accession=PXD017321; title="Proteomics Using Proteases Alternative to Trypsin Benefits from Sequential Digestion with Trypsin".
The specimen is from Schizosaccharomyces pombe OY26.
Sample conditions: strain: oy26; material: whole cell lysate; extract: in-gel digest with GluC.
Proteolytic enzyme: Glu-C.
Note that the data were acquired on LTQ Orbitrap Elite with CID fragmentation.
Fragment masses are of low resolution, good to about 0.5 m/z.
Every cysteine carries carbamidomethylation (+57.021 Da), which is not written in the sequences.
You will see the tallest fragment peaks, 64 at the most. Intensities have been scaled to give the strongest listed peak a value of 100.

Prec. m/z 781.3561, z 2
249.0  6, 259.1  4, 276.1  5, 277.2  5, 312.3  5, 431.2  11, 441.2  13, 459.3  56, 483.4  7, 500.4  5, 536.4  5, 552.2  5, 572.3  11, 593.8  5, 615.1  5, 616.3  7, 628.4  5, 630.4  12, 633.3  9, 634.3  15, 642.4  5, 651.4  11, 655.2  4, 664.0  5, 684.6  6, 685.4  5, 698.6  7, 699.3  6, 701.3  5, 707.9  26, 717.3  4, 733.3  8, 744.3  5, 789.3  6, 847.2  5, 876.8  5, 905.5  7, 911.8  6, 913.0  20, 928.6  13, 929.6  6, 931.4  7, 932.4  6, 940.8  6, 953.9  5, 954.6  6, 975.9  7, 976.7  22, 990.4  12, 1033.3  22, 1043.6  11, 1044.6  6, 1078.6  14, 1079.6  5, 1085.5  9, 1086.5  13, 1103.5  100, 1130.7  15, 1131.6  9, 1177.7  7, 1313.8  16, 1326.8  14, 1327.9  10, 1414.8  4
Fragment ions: y2 (249.0), y4 (459.3), y5 (572.3), b5 (500.4), b7 (789.3), b9 (990.4), b10 (1103.5), b12 (1313.8), b13 (1414.8), y4-H2O (441.2), b6-H2O (642.4), b10-H2O (1085.5), b10-NH3 (1086.5)
Likeliest peptide: AALEDCESNLPLTE - 0.99
Calculated monoisotopic mass: 1560.6978 Da
Mass error: -0.1 ppm
Explained intensity: 37%
Cleavages seen: 6 of 13
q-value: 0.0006
Protein match: Eukaryotic translation initiation factor 3 subunit H (eif3h, Q9UT48)
Position in protein: 221-234
Observed mass: 1560.698 Da
Residues whose order the peaks leave open: A1-D5, C6-E7, S8-N9, P11-L12